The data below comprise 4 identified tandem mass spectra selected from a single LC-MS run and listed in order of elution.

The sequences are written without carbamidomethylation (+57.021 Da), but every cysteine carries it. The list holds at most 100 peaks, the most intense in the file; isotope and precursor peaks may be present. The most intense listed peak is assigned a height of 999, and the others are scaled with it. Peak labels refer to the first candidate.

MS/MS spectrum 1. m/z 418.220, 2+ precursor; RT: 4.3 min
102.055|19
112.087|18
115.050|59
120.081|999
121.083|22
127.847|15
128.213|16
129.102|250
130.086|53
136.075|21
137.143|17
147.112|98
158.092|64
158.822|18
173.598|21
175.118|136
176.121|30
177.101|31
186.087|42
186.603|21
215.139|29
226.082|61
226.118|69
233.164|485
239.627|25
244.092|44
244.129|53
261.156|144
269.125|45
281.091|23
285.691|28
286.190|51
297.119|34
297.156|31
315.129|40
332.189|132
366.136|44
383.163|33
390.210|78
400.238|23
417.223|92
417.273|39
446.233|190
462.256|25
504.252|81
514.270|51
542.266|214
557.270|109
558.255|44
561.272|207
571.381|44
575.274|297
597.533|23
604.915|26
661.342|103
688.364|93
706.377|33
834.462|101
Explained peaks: 147.112 [y1]; 332.189 [y3]; 446.233 [y4]; 688.364 [y6]; 261.156 [b2]; 390.210 [b3]; 504.252 [b4]; 575.274 [b5]; 129.102 [y1-H2O]; 130.086 [y1-NH3]; 244.129 [y2-NH3]; 557.270 [b5-H2O]; 558.255 [b5-NH3]; 233.164 [a2]; 158.092 [NA-CO internal]; 186.087 [NA internal]; 226.082 [EN-H2O internal]; 244.092 [EN internal]; 297.119 [ENA-H2O internal]; 315.129 [ENA internal]; 102.055 [Imm-E]; 120.081 [Imm-F]; 121.083 [Imm-F isotope]
Candidate peptides:
1) FIENANK: confident, 99%
Molecular formula: C37H58N10O12
Bonds covered: 6 of 6
Order not shown by the fragments: none

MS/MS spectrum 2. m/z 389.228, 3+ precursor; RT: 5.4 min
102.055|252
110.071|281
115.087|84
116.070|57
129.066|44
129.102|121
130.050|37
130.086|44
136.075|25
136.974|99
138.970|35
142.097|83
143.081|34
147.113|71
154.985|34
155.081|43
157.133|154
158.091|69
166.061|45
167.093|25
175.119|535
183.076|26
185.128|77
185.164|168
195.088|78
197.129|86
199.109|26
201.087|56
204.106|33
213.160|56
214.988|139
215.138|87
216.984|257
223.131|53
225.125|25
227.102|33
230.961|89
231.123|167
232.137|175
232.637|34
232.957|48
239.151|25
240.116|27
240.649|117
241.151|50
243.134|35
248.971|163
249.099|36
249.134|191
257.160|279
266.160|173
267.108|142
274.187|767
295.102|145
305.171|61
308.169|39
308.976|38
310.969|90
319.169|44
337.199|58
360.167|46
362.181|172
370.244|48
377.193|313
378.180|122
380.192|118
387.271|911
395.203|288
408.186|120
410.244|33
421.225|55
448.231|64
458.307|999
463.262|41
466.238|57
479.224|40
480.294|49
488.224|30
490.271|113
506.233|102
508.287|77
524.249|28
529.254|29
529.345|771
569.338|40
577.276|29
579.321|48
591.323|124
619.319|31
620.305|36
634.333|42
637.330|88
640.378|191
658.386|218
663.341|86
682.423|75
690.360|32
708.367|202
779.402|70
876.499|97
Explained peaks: 175.119 [y1]; 274.187 [y2]; 387.271 [y3]; 458.307 [y4]; 529.345 [y5]; 658.386 [y6]; 266.160 [b2]; 395.203 [b3]; 508.287 [b4]; 637.330 [b5]; 319.169 [b5^2]; 708.367 [b6]; 779.402 [b7]; 158.091 [y1-NH3]; 257.160 [y2-NH3]; 370.244 [y3-NH3]; 640.378 [y6-H2O]; 249.134 [b2-NH3]; 377.193 [b3-H2O]; 378.180 [b3-NH3]; 619.319 [b5-H2O]; 620.305 [b5-NH3]; 690.360 [b6-H2O]; 480.294 [a4]; 115.087 [AA-CO internal]; 143.081 [AA internal]; 157.133 [AI-CO internal]; 183.076 [EA-H2O internal]; 185.128 [AI internal]; 185.164 [IV-CO internal]; 201.087 [EA internal]; 213.160 [IV internal]; 215.138 [EI-CO internal]; 225.125 [EI-H2O internal]; 243.134 [EI internal]; 249.099 [HE-H2O internal]; 267.108 [HE internal]; 362.181 [HEI-H2O internal]; 380.192 [HEI internal]; 102.055 [Imm-E]; 110.071 [Imm-H]
Candidate peptides:
1) KHEIEAAIVR: confident, 99%
Molecular formula: C51H88N16O15
Bonds covered: 8 of 9
Order not shown by the fragments: K1-H2

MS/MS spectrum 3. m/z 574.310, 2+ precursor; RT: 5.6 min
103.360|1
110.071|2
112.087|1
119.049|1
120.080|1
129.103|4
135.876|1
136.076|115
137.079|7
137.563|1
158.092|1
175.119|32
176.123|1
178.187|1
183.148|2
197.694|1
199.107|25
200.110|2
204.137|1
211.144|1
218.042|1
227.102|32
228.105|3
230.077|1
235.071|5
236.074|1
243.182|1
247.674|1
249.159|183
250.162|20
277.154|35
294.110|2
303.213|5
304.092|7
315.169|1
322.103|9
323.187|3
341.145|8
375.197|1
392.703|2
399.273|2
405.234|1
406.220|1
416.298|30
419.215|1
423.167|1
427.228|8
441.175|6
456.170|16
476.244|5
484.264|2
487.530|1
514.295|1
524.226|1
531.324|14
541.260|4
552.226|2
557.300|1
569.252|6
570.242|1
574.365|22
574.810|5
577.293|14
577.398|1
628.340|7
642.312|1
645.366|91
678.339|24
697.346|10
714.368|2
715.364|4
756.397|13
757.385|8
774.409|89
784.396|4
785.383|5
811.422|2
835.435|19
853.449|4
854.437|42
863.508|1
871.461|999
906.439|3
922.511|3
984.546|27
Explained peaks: 175.119 [y1]; 303.213 [y2]; 416.298 [y3]; 531.324 [y4]; 645.366 [y5]; 323.187 [y5^2]; 774.409 [y6]; 871.461 [y7]; 984.546 [y8]; 277.154 [b2]; 158.092 [y1-NH3]; 399.273 [y3-NH3]; 514.295 [y4-NH3]; 628.340 [y5-NH3]; 756.397 [y6-H2O]; 757.385 [y6-NH3]; 853.449 [y7-H2O]; 854.437 [y7-NH3]; 427.228 [y7-H2O^2]; 484.264 [y8-NH3^2]; 249.159 [a2]; 183.148 [LP-CO internal]; 199.107 [PE-CO internal]; 211.144 [LP internal]; 227.102 [PE internal]; 230.077 [ND internal]; 341.145 [PEN internal]; 456.170 [PEND internal]; 569.252 [PENDL internal]; 697.346 [PENDLK internal]; 112.087 [Imm-R-NH3]; 136.076 [Imm-Y]; 137.079 [Imm-Y isotope]; 176.123 [y1 isotope]; 200.110 [PE-CO internal isotope]; 228.105 [PE internal isotope]; 250.162 [a2 isotope]
Candidate peptides:
1) YLPENDLKR: confident, 99%
Molecular formula: C51H82N14O16
Bonds covered: 8 of 8
Order not shown by the fragments: none

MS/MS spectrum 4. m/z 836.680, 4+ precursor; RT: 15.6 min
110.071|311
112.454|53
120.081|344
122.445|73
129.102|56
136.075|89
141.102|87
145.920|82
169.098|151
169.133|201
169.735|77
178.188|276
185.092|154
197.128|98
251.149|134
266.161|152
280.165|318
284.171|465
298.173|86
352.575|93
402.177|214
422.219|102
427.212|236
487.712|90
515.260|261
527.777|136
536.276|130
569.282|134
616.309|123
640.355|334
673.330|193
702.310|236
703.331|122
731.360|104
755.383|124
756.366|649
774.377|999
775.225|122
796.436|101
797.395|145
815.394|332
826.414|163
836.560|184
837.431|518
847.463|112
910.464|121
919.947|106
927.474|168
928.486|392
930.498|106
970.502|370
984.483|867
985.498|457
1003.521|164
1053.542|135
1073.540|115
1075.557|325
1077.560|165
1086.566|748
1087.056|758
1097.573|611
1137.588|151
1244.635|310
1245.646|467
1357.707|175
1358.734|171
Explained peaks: 284.171 [y2]; 640.355 [y5]; 755.383 [y6]; 826.414 [y7]; 927.474 [y8]; 984.483 [y9]; 1097.573 [y10]; 1244.635 [y11]; 1086.566 [y20^2]; 402.177 [b3]; 515.260 [b4]; 616.309 [b5]; 673.330 [b6]; 774.377 [b7]; 970.502 [b9]; 536.276 [b10^2]; 129.102 [y1-H2O]; 266.161 [y2-H2O]; 1077.560 [y20-H2O^2]; 756.366 [b7-H2O]; 427.212 [b8-H2O^2]; 1053.542 [b10-H2O]; 141.102 [PA-CO internal]; 169.098 [PA internal]; 169.133 [PV-CO internal]; 197.128 [PV internal]; 251.149 [HL internal]; 280.165 [TPV-H2O internal]; 298.173 [TPV internal]; 110.071 [Imm-H]; 120.081 [Imm-F]; 136.075 [Imm-Y]; 1245.646 [y11 isotope]
Candidate peptides:
1) YTHLTGTPVTTPAGPTYDLLFLGTADGWIHK: confident, 99%
Molecular formula: C156H231N37O45
Bonds covered: 16 of 30
Order not shown by the fragments: Y1-H3, P8-V9, P12-L20, G27-I29, H30-K31

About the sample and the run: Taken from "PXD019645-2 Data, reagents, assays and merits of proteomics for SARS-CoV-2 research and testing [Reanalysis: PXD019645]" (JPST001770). Proteins were digested with trypsin. The peptides were measured on Orbitrap Fusion Lumos.